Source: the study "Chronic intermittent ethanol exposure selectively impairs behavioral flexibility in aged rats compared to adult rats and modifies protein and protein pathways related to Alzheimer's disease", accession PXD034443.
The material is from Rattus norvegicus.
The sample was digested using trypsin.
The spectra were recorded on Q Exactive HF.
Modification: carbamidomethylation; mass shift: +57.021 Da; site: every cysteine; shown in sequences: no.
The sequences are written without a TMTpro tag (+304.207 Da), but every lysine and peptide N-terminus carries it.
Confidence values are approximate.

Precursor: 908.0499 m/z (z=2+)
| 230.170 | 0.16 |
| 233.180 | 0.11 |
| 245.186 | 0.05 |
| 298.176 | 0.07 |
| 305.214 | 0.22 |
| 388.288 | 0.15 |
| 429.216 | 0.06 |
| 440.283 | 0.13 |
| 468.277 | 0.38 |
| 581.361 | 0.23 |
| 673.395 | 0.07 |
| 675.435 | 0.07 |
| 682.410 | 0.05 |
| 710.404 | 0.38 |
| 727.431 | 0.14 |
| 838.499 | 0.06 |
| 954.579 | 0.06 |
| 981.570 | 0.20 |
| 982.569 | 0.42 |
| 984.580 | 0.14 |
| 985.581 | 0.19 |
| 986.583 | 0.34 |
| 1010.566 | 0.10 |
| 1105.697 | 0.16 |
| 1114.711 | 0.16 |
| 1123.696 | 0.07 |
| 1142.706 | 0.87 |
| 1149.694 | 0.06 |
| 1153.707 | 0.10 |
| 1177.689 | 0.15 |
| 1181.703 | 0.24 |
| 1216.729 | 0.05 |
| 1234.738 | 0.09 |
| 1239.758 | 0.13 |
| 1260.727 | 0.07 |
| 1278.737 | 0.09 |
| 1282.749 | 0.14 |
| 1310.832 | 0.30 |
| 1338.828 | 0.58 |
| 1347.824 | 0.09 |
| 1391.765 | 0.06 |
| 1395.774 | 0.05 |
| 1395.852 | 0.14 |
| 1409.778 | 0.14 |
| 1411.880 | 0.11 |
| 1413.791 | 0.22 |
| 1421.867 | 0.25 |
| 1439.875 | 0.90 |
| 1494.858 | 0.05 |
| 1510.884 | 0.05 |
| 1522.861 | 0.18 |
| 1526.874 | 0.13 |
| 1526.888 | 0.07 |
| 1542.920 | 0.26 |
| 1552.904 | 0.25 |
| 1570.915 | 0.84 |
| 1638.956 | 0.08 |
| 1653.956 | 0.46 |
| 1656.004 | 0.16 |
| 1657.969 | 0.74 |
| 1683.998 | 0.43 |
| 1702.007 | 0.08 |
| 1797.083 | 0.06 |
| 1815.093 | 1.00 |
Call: YLEKPVTMLL
Confidence in the match: high, 99%
Chemical formula: C73[13C]14H145N13[15N]4O21S
Monoisotopic mass: 1814.0873 Da
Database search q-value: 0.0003
Protein: Dihydrolipoyllysine-residue acetyltransferase component of pyruvate dehydrogenase complex, mitochondrial (Dlat, P08461)
Protein positions: 623-632
Protein's organism: Rattus norvegicus
Measured neutral mass: 1814.085 Da
Fragment matches: 1815.093 p, 1439.875 b7, 1142.706 b4, 1570.915 b8, 1338.828 b6, 1683.998 b9, 468.277 b1, 710.404 b3, 1310.832 a6, 1542.920 a8, 1421.867 b7-H2O, 1552.904 b8-H2O, 581.361 b2, 305.214 intact tag, 1114.711 a4, 1105.697 y7, 1656.004 a9, 1239.758 b5, 440.283 a1, 1411.880 a7, 1234.738 y8, 1347.824 y9, 673.395 y6, 675.435 int LEK, 298.176 int PVT, 429.216 int PVTM, 682.410 a3, 1216.729 y8-H2O, 245.186 y2